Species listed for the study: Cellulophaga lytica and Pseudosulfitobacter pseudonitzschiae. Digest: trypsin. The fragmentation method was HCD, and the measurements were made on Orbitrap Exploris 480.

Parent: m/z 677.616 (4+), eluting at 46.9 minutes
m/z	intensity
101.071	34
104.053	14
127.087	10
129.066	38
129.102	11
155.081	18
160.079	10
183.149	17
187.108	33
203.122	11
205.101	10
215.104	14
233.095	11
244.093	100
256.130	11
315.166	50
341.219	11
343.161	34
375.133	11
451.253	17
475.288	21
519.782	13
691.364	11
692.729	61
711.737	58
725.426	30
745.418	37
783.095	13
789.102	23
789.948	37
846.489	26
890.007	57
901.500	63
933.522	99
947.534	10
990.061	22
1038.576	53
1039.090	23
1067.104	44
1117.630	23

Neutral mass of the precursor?
Multiplying (m/z − 1.00728) by 4 gives a neutral mass of 2706.435 Da.

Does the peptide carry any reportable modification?
No, there is none to report.

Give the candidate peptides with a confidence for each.
GADVMTGPLSSIEGLLKHPLTDSGLAK (prob. 99%)

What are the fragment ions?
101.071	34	a2
104.053	14	immonium M
127.087	10	int. GP-CO
129.066	38	b2
129.102	11	y1-H2O
155.081	18	int. GP
160.079	10	unassigned
183.149	17	unassigned
187.108	33	int. DV-CO
203.122	11	unassigned
205.101	10	int. MT-CO
215.104	14	int. DV
233.095	11	int. MT
244.093	100	b3
256.130	11	int. TGP
315.166	50	a4
341.219	11	unassigned
343.161	34	b4
375.133	11	unassigned
451.253	17	y9^2
475.288	21	y5
519.782	13	y10^2
691.364	11	y7
692.729	61	y20^3
711.737	58	y21^3
725.426	30	y14^2
745.418	37	y22^3
783.095	13	unassigned
789.102	23	y23^3
789.948	37	y15^2
846.489	26	y16^2
890.007	57	y17^2
901.500	63	y9
933.522	99	y18^2
947.534	10	unassigned
990.061	22	y19^2
1038.576	53	unassigned
1039.090	23	unassigned
1067.104	44	y21^2
1117.630	23	y22^2

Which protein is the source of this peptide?
Probable transaldolase (tal, F0R9Y7, Cellulophaga lytica), residues 182 to 208.

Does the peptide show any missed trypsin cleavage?
1 missed, following K17.